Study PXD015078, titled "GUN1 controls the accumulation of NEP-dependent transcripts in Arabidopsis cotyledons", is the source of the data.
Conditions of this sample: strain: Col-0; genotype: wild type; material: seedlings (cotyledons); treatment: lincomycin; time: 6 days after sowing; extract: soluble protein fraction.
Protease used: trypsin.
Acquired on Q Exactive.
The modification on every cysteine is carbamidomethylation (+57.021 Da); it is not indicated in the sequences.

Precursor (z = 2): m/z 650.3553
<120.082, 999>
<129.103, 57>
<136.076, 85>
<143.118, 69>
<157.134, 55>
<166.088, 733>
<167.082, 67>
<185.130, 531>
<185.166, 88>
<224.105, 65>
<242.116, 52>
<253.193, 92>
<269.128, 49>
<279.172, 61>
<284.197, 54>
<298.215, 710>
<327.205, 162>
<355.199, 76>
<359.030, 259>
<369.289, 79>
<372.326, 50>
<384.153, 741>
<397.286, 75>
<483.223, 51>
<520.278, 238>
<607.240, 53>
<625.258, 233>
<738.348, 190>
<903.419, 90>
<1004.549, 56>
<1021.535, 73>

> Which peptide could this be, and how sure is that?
{"LALVPNGDPSGLF": 0.99}

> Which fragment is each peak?
y1+ at 166.088; y2+ at 279.172; y5+ at 520.278; y9+ at 903.419; b2+ at 185.130; b3+ at 298.215; b4+ at 397.286; b11+ at 1021.535; a2+ at 157.134; a4+ at 369.289; internal PSG-H2O at 224.105; internal PSG at 242.116; internal PNG at 269.128; internal ALV at 284.197; internal PSGL at 355.199; internal PNGD at 384.153; immonium F at 120.082

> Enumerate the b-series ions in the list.
b2, b3, b4 and b11.

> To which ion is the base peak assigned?
The peak at m/z 120.082 is the ion immonium F, which here means the immonium ion of phenylalanine.